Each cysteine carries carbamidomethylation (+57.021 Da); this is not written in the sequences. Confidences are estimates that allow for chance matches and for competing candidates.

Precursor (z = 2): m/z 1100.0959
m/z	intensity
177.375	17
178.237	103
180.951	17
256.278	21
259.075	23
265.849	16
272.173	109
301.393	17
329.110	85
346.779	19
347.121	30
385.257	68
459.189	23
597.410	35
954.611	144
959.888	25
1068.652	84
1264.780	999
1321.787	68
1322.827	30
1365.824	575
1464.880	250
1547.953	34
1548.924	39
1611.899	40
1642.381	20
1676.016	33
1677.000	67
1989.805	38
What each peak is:
- y2+ +PR, 272.173
- y3+ +L, 385.257
- y5+ +LV, 597.410
- y8+ +PLF, 954.611
- y9+ +N, 1068.652
- y11+ +PV, 1264.780
- y12+ +T, 1365.824
- y13+ +V, 1464.880
- y14+ +M[+15.9949], 1611.899
- b4+, 347.121
- b4-H2O+, 329.110
Top hit: SDGSIQM[+15.9949]VTPVNPLFLVLPR
Assignment confidence: 99%
Other candidates: nothing close
Mods: oxidation on M7; Elemental formula: C99H163N25O29S; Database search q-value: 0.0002

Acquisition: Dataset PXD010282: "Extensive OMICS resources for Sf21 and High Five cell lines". Organisms in this study: Spodoptera frugiperda and Trichoplusia ni. The sample: strain: High Five; material: cells; extract: tryptic peptides, high pH reversed-phase prefractionated; method: MaxQuant Andromeda peak list, HCD FTMS. Proteins were subjected to digestion with trypsin. Where isotope peaks gave a fragment's charge, it was converted to its singly charged m/z.